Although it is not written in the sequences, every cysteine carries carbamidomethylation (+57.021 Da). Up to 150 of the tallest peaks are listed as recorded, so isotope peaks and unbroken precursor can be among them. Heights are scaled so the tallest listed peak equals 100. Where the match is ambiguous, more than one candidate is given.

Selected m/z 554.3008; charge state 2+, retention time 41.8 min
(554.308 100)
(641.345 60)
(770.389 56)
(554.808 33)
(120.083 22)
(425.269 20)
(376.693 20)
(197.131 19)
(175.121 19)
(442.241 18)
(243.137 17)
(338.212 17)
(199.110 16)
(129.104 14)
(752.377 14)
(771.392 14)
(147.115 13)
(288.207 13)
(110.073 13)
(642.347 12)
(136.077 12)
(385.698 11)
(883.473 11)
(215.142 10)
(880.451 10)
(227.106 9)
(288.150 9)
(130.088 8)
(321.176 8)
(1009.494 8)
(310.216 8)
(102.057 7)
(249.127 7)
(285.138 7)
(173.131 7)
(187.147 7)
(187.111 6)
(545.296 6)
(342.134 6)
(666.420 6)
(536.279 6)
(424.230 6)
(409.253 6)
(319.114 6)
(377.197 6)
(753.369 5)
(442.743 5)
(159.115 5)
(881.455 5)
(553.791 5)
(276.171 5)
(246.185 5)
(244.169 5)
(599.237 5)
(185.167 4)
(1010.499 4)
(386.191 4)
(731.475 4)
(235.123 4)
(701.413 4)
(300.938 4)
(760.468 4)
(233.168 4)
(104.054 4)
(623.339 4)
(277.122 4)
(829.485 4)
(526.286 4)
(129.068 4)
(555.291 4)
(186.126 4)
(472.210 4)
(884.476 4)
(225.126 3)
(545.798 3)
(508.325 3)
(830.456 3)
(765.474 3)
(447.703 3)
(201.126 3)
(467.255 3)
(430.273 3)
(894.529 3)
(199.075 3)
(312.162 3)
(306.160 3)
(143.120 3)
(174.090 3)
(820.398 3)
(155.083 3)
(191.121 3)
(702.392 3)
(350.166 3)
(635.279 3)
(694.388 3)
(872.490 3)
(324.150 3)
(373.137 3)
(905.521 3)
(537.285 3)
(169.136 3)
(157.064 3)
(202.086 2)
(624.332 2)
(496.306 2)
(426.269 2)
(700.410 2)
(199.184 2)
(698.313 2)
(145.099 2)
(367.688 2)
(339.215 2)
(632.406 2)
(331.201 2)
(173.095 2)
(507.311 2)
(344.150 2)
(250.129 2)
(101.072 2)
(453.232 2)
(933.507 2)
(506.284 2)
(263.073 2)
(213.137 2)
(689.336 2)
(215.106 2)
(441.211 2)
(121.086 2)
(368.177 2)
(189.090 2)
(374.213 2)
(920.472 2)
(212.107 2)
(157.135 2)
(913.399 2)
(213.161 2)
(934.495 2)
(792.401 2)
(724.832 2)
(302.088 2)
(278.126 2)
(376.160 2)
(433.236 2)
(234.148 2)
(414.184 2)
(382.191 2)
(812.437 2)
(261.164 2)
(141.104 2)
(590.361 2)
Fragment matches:
175.121	y1 +R
288.207	y2 +L
425.269	y3 +H
641.345	y5 +SE
321.176	y5^2+
770.389	y6 +E
385.698	y6^2+
883.473	y7 +I
442.241	y7^2+
225.126	b2 +[Gln->pyro-Glu]-QI
338.212	b3 +I
467.255	b4 +E
820.398	b7 +SEH
623.339	y5-H2O
752.377	y6-H2O
753.369	y6-NH3
376.693	y6-H2O^2+
433.236	y7-H2O^2+
536.279	b5-H2O
197.131	a2
310.216	a3
792.401	a7
545.296	prec-H2O^2+
215.142	internal IE-CO
243.137	internal IE
101.072	imm Q
102.057	imm E
110.073	imm H
339.215	b3 M+1
377.197	y6-H2O^2+ M+1
426.269	y3 M+1
442.743	y7^2+ M+1
537.285	b5-H2O M+1
545.798	prec-H2O^2+ M+1
642.347	y5 M+1
771.392	y6 M+1
884.476	y7 M+1
Peptide: [Gln->pyro-Glu]-QIIESEHLR
ID confidence: 99%
Modified residues: cyclisation to pyroglutamate on the N-terminus
Calculated mass: 1106.5720 Da
Share of listed intensity explained: 43%
From protein: Guanylate kinase (gmk, A0AAW9K6Q4)
Protein positions: 181-189
Species: Carnobacterium maltaromaticum

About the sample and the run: Sample details: material: bacterial cells; medium: meat simulation medium; time: exponential growth phase. Proteins were proteolysed with trypsin. Which instrument and fragmentation? Q Exactive HF-X and HCD.